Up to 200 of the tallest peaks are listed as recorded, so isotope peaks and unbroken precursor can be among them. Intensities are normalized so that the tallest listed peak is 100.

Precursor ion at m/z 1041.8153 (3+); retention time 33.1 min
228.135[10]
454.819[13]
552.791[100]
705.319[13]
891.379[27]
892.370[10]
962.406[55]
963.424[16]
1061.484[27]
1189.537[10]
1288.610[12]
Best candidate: EQDTPAEGHVGGTGQGAGSVVQVAGEGADTEGR
Certainty: 0.60
Runners-up: nothing close
Precursor neutral mass: 3122.424 Da
Labelled peaks:
228.14 → internal VQ
705.32 → y7
891.38 → y9
962.41 → y10
1061.48 → y11
1189.54 → y12
1288.61 → y13

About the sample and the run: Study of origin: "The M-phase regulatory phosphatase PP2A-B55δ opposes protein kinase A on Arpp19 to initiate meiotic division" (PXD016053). Sample origin: Xenopus laevis. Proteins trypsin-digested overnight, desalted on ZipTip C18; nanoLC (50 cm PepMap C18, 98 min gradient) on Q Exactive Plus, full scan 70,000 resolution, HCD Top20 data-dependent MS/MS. Proteolytic enzyme: trypsin. The experiment used Q Exactive Plus as its mass spectrometer.